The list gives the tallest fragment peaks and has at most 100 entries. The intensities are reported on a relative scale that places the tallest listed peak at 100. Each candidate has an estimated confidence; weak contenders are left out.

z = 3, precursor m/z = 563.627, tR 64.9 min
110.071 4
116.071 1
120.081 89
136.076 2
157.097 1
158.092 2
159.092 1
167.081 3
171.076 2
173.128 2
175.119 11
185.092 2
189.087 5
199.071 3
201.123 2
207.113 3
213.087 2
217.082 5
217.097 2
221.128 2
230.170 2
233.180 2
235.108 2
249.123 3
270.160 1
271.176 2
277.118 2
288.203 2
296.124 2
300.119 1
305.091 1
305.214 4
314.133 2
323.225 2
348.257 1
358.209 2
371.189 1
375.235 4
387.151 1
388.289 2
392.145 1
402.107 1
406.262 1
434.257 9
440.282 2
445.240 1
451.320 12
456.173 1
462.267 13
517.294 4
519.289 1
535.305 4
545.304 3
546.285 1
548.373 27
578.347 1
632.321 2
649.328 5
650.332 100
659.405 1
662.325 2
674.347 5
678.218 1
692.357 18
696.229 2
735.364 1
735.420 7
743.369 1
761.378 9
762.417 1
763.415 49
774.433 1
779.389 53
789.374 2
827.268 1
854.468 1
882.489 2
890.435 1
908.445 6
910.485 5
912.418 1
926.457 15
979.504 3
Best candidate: [TMTpro]-ETDLFSETSSIR [confident, 99%]
PTMs: a TMTpro tag on the N-terminus | Calculated mass: 1687.8589 Da | Bond coverage: 10 of 11 | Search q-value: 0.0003 | Neutral mass: 1687.859 Da | Residues whose order the peaks leave open: E7-T8
Annotation:
mz,ion
120.08,immonium F
158.09,y1-NH3
171.08,TS-H2O internal
173.13,SI-CO internal
175.12,y1
189.09,TS internal
199.07,TD-H2O internal
201.12,SI internal
207.11,FS-CO internal
217.08,TD internal
217.10,FS-H2O internal
235.11,FS internal
271.18,y2-NH3
288.20,y2
305.21,intact tag
358.21,y3-NH3
375.24,y3
406.26,a1
434.26,b1
445.24,y4-NH3
462.27,y4
517.29,b2-H2O
535.31,b2
545.30,y5-H2O
546.29,y5-NH3
632.32,b3-H2O
650.33,b3
674.35,y6-H2O
692.36,y6
735.42,a4
761.38,y7-H2O
763.42,b4
779.39,y7
882.49,a5
908.45,y8-H2O
910.49,b5
926.46,y8
979.50,b6-H2O

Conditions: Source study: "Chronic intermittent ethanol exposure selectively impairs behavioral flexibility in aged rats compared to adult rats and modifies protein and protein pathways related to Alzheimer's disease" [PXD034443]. The material is from Rattus norvegicus. Sample details: material: hippocampus; time: aged (70 weeks old at start); tmt mix: ethanol gavage and water gavage rats; fraction: 15. Proteins were cut into peptides with trypsin. Instrument | Q Exactive HF.